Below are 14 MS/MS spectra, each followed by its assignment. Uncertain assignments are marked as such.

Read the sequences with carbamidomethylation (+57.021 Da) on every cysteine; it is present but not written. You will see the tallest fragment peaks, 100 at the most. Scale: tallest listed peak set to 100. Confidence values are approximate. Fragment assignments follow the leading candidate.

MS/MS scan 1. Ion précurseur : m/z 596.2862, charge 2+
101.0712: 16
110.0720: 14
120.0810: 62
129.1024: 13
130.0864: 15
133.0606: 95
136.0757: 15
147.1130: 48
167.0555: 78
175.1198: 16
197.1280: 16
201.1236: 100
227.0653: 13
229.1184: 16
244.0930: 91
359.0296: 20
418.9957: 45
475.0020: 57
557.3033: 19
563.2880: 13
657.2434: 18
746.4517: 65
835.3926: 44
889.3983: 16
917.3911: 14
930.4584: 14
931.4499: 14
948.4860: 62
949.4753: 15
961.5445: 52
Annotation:
  147.11 y1
  835.39 y6
  948.49 y7
  244.09 b2
  657.24 b5
  917.39 b7
  129.10 y1-H2O
  130.09 y1-NH3
  930.46 y7-H2O
  931.45 y7-NH3
  227.07 b2-NH3
  101.07 imm Q
  120.08 imm F
  136.08 imm Y
Leading candidate: DQIYDIFQK, carrying a sodium ion in place of a proton (+21.982 Da) at an undetermined site [probable]

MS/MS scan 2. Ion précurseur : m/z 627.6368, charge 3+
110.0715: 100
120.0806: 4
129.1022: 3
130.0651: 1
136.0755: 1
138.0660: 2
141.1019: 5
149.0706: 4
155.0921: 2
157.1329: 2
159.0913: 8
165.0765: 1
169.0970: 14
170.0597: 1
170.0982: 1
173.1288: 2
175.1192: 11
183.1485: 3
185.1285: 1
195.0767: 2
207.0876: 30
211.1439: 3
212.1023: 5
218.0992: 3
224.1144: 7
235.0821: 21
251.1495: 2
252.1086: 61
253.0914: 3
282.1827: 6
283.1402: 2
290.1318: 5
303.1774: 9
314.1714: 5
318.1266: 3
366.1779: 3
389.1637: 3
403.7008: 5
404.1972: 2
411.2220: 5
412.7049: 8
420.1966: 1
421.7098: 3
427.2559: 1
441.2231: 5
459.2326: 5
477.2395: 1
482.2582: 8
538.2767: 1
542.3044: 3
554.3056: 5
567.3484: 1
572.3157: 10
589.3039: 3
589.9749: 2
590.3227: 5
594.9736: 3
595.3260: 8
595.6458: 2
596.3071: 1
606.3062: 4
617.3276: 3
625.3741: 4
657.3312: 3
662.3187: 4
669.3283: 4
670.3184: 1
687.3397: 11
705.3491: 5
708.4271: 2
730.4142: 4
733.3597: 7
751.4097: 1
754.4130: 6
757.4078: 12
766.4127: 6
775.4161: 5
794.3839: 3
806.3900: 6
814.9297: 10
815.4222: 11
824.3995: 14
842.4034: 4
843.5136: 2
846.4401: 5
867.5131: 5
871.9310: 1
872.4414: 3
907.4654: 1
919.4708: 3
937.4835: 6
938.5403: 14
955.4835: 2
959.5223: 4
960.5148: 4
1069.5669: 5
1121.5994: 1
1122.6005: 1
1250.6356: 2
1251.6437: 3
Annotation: no ion series assigned
Leading candidate: none found

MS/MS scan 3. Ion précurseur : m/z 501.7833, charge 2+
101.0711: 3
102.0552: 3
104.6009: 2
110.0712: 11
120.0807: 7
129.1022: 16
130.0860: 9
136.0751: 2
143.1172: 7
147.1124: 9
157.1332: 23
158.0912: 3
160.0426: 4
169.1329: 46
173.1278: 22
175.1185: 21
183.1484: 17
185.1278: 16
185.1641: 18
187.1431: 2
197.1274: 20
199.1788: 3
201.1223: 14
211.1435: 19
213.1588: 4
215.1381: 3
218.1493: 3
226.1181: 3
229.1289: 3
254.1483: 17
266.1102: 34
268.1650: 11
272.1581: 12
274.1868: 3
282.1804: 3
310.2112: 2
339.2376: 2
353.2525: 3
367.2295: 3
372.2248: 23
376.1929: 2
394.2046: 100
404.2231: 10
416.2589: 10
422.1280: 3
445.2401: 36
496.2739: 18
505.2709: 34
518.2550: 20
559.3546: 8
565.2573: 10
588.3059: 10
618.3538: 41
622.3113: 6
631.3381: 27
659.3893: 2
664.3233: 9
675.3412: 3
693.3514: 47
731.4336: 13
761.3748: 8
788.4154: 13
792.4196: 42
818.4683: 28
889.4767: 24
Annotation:
  147.11 y1
  218.15 y2
  372.22 y4
  622.31 y6
  693.35 y7
  792.42 y8
  889.48 y9
  445.24 y9++
  211.14 b2
  310.21 b3
  631.34 b6
  129.10 y1-H2O
  130.09 y1-NH3
  201.12 y2-NH3
  675.34 y7-H2O
  183.15 a2
  226.12 internal PGA
  268.17 internal PVA
  518.26 internal PVALD[Cation:Na]
Leading candidate: LPVALDPGAK with a sodium ion in place of a proton (+21.982 Da); the site is not settled [probable]

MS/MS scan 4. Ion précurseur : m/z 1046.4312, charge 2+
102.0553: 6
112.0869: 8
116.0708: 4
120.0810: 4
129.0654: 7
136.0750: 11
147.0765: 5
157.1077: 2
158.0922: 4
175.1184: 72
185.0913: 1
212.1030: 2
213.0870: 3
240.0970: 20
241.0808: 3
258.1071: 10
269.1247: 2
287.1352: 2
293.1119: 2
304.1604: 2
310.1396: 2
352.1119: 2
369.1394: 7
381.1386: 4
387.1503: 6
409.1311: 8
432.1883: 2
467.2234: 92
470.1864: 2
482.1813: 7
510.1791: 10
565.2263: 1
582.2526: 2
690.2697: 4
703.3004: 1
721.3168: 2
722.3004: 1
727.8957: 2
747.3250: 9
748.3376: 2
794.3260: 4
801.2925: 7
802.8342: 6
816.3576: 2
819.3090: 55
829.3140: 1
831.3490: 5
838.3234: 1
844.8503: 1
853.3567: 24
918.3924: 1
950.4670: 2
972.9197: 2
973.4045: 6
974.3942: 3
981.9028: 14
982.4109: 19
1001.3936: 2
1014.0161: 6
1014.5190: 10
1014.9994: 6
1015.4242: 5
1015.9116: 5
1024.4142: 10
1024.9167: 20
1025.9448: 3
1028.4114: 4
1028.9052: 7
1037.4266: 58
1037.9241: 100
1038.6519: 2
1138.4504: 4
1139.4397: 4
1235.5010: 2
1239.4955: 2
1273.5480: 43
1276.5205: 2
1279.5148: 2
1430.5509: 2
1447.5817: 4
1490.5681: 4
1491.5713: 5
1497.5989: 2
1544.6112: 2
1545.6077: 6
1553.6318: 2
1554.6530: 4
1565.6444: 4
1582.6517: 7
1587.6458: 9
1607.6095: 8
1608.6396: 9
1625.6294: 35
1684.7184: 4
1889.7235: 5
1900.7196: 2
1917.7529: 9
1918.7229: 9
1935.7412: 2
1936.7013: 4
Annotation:
  175.12 y1
  304.16 y2
  467.22 y3
  582.25 y4
  816.36 y6
  1273.55 y9
  981.90 y15++
  258.11 b2
  409.13 b3
  510.18 b4
  819.31 b7
  1276.52 b10
  1625.63 b13
  1917.75 b15
  157.11 y1-H2O
  158.09 y1-NH3
  287.14 y2-NH3
  565.23 y4-NH3
  1565.64 y12-NH3
  973.40 y15-NH3++
  240.10 b2-H2O
  241.08 b2-NH3
  801.29 b7-H2O
  1607.61 b13-H2O
  1900.72 b15-NH3
  102.06 a1
  381.14 a3
  482.18 a4
  1037.43 p-H2O++
  1037.92 p-NH3++
  185.09 internal PD-CO
  213.09 internal PD
  293.11 internal YE
  310.14 internal PPD
  112.09 imm R-NH3
  120.08 imm F
  136.08 imm Y
  982.41 y15++ iso1
Leading candidate: EQETPPDFFYFSDYER, carrying a sodium ion in place of a proton (+21.982 Da) at an undetermined site [probable]

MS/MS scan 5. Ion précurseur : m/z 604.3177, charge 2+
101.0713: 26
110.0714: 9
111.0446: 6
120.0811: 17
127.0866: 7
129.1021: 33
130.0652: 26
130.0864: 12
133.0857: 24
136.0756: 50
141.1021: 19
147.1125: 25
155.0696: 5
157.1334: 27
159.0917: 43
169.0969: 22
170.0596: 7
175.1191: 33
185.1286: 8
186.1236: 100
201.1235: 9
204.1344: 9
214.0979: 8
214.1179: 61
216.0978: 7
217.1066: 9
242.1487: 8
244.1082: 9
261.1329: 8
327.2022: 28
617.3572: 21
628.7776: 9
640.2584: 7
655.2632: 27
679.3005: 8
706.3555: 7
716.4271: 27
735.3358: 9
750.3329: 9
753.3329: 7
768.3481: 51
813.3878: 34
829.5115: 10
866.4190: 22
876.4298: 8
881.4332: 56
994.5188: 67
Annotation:
  147.11 y1
  204.13 y2
  655.26 y7
  768.35 y8
  881.43 y9
  994.52 y10
  214.12 b2
  327.20 b3
  129.10 y1-H2O
  130.09 y1-NH3
  750.33 y8-H2O
  186.12 a2
Leading candidate: NVLLLGEDGAGK + a sodium ion in place of a proton (+21.982 Da) (site open) [probable]

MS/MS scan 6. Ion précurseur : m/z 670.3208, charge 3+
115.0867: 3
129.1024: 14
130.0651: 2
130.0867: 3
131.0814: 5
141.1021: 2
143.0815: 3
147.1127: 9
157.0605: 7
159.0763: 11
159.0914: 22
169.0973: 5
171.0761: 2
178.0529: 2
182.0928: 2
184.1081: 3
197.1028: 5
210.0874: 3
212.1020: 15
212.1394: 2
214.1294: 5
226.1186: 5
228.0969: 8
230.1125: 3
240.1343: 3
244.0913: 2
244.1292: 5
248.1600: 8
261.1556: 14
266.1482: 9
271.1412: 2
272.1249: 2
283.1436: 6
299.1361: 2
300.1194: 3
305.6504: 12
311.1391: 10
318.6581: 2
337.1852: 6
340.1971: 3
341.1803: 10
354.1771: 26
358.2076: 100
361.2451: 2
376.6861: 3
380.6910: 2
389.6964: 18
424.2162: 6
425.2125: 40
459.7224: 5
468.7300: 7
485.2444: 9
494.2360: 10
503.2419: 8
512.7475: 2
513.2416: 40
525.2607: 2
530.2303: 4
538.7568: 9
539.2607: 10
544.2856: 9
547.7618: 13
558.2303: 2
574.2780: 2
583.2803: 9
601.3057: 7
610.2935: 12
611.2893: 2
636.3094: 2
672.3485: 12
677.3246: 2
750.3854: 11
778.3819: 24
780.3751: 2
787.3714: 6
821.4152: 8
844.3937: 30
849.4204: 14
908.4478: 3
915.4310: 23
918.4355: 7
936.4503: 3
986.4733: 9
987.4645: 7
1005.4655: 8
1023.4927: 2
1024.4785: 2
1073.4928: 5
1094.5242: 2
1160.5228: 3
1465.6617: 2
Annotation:
  147.11 y1
  261.16 y2
  131.08 y2++
  358.21 y3
  544.29 y4
  601.31 y5
  672.35 y6
  787.37 y7
  844.39 y8
  915.43 y9
  986.47 y10
  1073.49 y11
  1160.52 y12
  214.13 b2
  513.24 b5
  610.29 b6
  305.65 b6++
  354.18 b7++
  778.38 b8
  389.70 b8++
  849.42 b9
  425.21 b9++
  936.45 b10
  468.73 b10++
  1023.49 b11
  1094.52 b12
  547.76 b12++
  583.28 b13++
  1465.66 b17
  129.10 y1-H2O
  130.09 y1-NH3
  244.13 y2-NH3
  340.20 y3-H2O
  341.18 y3-NH3
  197.10 b2-NH3
  380.69 b8-H2O++
  918.44 b10-H2O
  459.72 b10-H2O++
  1005.47 b11-H2O
  503.24 b11-H2O++
  538.76 b12-H2O++
  574.28 b13-H2O++
  485.24 a5
  750.39 a8
  115.09 internal AA-CO
  141.10 internal PA-CO
  143.08 internal AA
  159.08 internal AS
  169.10 internal PA
  171.08 internal P[Oxidation]G
  184.11 internal PN-CO
  212.10 internal PN
  230.11 internal AAS
  240.13 internal PAA
  244.09 internal AGD
  266.15 internal PPA
  300.12 internal P[Oxidation]GE
  337.19 internal PPAA
  424.22 internal PPAAS
  159.09 imm W
  539.26 b12-H2O++ iso1
Leading candidate: GRP[Oxidation]GEPPAASSAAGDAGWPNK [likely]

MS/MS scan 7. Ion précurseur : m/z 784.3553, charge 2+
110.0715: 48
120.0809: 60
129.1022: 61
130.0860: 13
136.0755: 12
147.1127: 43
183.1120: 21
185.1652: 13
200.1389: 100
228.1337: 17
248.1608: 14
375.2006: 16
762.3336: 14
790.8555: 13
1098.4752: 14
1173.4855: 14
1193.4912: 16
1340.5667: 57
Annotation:
  147.11 y1
  248.16 y2
  1193.49 y10
  1340.57 y11
  228.13 b2
  375.20 b3
  1173.49 b10
  129.10 y1-H2O
  130.09 y1-NH3
  200.14 a2
  120.08 imm F
Leading candidate: NIFIECTGTDFTK and a sodium ion in place of a proton (+21.982 Da), position not fixed by the fragments [possible]

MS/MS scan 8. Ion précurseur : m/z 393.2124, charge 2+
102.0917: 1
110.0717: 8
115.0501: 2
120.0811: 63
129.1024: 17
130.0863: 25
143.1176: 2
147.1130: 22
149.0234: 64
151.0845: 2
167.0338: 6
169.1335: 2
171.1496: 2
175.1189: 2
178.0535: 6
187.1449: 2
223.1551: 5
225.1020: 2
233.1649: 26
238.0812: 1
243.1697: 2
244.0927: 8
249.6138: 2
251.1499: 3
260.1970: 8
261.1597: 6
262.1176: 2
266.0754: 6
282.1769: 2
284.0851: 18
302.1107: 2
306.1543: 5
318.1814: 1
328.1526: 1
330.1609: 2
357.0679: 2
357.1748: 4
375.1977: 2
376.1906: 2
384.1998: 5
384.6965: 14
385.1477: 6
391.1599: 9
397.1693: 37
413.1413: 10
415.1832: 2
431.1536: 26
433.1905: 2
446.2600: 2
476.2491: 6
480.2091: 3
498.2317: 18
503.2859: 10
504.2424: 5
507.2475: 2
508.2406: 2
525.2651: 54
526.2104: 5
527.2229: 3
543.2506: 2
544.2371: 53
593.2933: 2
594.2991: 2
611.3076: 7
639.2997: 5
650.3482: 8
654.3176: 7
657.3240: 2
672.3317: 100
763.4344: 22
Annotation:
  147.11 y1
  260.20 y2
  525.27 y5
  672.33 y6
  261.16 b2
  318.18 b3
  129.10 y1-H2O
  130.09 y1-NH3
  243.17 y2-NH3
  508.24 y5-NH3
  654.32 y6-H2O
  233.16 a2
  384.70 p-NH3++
  115.05 internal GG
  262.12 internal FGG
  266.08 internal GGE[Cation:Na]
  413.14 internal FGGE[Cation:Na]
  120.08 imm F
Leading candidate: IFGGEIK and a sodium ion in place of a proton (+21.982 Da), position not fixed by the fragments [probable]

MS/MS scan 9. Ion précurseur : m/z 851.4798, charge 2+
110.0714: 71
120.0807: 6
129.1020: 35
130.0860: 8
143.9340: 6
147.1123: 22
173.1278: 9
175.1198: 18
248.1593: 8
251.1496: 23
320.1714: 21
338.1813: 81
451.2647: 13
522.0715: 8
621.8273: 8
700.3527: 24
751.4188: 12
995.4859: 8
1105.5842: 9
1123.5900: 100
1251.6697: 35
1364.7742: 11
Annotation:
  147.11 y1
  248.16 y2
  1123.59 y11
  1364.77 y13
  751.42 y14++
  338.18 b3
  451.26 b4
  621.83 b12++
  129.10 y1-H2O
  130.09 y1-NH3
  1105.58 y11-H2O
  320.17 b3-H2O
  173.13 a2
  251.15 internal HL
  110.07 imm H
Leading candidate: LSHLKPSSEGLAIVTK plus a sodium ion in place of a proton (+21.982 Da), site not determined [possible]

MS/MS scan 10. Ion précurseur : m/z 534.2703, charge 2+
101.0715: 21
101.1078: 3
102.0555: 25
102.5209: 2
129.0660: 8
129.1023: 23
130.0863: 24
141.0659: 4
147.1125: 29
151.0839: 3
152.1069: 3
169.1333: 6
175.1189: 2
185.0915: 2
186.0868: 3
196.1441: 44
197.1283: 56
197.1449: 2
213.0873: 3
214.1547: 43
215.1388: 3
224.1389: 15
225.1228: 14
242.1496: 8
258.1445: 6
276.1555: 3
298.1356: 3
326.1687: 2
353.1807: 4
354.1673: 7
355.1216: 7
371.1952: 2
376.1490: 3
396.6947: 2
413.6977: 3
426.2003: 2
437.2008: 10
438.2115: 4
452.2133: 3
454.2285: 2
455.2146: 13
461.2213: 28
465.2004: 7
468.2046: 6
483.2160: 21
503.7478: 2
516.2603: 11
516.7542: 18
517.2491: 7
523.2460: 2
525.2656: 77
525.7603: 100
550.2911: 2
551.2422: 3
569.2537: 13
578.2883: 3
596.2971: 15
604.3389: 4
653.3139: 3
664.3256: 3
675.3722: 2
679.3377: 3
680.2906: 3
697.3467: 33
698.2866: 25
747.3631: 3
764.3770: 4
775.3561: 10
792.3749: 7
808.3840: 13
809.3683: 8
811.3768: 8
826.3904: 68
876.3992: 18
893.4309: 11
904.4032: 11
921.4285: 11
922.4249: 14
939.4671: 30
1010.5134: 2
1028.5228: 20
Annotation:
  147.11 y1
  298.14 y2
  426.20 y3
  483.22 y4
  596.30 y5
  697.35 y6
  826.39 y7
  413.70 y7++
  939.47 y8
  242.15 b2
  371.20 b3
  921.43 b8
  129.10 y1-H2O
  130.09 y1-NH3
  465.20 y4-H2O
  578.29 y5-H2O
  679.34 y6-H2O
  808.38 y7-H2O
  809.37 y7-NH3
  224.14 b2-H2O
  225.12 b2-NH3
  353.18 b3-H2O
  354.17 b3-NH3
  454.23 b4-H2O
  455.21 b4-NH3
  904.40 b8-NH3
  101.07 a1
  214.15 a2
  893.43 a8
  525.27 p-H2O++
  525.76 p-NH3++
  186.09 internal GQ
  197.13 internal TL-H2O
  215.14 internal TL
  101.11 imm K
  102.06 imm E
Leading candidate: QLETLGQEK with a sodium ion in place of a proton (+21.982 Da) (unlocalised) [probable]

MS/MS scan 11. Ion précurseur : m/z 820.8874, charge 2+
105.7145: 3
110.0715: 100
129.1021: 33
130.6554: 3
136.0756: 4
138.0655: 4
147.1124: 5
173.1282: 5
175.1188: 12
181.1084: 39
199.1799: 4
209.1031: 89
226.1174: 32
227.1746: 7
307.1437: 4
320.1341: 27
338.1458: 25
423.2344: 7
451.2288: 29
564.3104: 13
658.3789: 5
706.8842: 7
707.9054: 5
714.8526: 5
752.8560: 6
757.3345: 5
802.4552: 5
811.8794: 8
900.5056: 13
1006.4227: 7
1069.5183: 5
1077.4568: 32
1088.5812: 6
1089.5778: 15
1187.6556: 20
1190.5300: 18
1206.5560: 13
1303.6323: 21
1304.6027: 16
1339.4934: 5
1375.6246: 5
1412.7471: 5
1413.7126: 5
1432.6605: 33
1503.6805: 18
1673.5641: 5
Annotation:
  147.11 y1
  307.14 y2
  1006.42 y8
  1077.46 y9
  1190.53 y10
  1303.63 y11
  1432.66 y12
  209.10 b2
  338.15 b3
  451.23 b4
  564.31 b5
  1206.56 b11
  129.10 y1-H2O
  320.13 b3-H2O
  181.11 a2
  423.23 a4
  811.88 p-H2O++
  199.18 internal LI-CO
  227.17 internal LI
  110.07 imm H
Leading candidate: HAELIASTFVDQCK with a sodium ion in place of a proton (+21.982 Da); the site is not settled [probable]

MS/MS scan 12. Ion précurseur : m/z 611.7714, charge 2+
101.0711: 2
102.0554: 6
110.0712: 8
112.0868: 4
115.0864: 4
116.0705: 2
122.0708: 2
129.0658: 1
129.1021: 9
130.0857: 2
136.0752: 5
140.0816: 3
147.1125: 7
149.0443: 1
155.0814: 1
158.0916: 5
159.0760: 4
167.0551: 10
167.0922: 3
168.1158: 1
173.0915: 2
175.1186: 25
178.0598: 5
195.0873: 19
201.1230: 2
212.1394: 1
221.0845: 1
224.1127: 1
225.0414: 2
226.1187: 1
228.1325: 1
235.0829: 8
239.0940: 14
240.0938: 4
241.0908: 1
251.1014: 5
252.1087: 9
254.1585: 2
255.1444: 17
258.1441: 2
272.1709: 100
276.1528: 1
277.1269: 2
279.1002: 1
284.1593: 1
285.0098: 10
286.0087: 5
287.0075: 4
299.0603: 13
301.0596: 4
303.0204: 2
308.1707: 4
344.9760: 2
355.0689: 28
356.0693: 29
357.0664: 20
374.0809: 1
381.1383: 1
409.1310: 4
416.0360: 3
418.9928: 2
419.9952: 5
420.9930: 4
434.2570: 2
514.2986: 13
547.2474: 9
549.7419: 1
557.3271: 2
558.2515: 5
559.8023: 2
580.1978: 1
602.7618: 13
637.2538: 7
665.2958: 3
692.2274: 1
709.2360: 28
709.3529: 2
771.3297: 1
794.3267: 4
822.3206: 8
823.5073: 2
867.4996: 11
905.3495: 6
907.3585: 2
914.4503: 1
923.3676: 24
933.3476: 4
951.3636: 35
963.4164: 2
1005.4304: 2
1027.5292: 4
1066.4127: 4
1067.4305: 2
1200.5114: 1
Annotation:
  175.12 y1
  272.17 y2
  514.30 y4
  409.13 b4
  709.24 b7
  822.32 b8
  951.36 b9
  158.09 y1-NH3
  254.16 y2-H2O
  255.14 y2-NH3
  933.35 b9-H2O
  381.14 a4
  794.33 a8
  923.37 a9
  602.76 p-H2O++
  101.07 imm Q
  102.06 imm E
  112.09 imm R-NH3
Leading candidate: EAGEQGDIEPR + a sodium ion in place of a proton (+21.982 Da) (site open) [likely]

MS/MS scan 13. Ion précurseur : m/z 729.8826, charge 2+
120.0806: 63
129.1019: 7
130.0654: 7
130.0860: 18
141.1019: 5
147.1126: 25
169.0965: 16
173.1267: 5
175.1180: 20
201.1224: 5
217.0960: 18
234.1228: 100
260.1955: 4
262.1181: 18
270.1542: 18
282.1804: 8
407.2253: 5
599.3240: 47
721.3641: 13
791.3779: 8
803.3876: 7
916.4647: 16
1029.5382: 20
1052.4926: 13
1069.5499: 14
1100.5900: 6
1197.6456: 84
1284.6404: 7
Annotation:
  147.11 y1
  260.20 y2
  803.39 y7
  916.46 y8
  1029.54 y9
  1100.59 y10
  1197.65 y11
  599.32 y11++
  262.12 b2
  1052.49 b10
  129.10 y1-H2O
  130.09 y1-NH3
  234.12 a2
  721.36 p-NH3++
  141.10 internal PA-CO
  169.10 internal PA
  173.13 internal LS-CO
  201.12 internal LS
  282.18 internal PAL
  120.08 imm F
Leading candidate: NFPALLSTGEFLK plus a sodium ion in place of a proton (+21.982 Da), site not determined [probable]

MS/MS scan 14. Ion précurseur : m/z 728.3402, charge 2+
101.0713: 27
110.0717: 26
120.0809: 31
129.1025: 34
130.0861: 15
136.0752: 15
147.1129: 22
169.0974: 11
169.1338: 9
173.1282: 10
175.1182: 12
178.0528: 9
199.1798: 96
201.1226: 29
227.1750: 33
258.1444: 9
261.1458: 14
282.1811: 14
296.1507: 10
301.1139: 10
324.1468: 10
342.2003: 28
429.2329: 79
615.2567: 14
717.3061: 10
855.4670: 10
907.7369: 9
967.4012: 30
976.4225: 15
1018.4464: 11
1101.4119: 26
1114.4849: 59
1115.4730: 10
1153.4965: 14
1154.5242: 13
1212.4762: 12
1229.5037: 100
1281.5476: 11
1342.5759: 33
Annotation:
  147.11 y1
  717.31 y5
  967.40 y7
  1114.48 y8
  1229.50 y9
  615.26 y9++
  1342.58 y10
  227.18 b2
  342.20 b3
  1018.45 b8
  129.10 y1-H2O
  130.09 y1-NH3
  258.14 y2-NH3
  1212.48 y9-NH3
  199.18 a2
  101.07 imm Q
  120.08 imm F
  136.08 imm Y
Leading candidate: LLDFSYEQYQK with a sodium ion in place of a proton (+21.982 Da) (unlocalised) [probable]

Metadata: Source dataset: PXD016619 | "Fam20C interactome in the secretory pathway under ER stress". Species of origin: Homo sapiens. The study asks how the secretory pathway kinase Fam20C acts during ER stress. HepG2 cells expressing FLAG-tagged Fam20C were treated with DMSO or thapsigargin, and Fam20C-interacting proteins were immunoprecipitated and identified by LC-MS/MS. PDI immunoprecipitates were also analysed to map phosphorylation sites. Sample conditions: strain: HepG2; material: cells; genotype: FLAG-tagged Fam20C overexpression; extract: anti-FLAG immunoprecipitation, in-gel digest. Cleavage enzyme: trypsin. Setup: Q Exactive, HCD.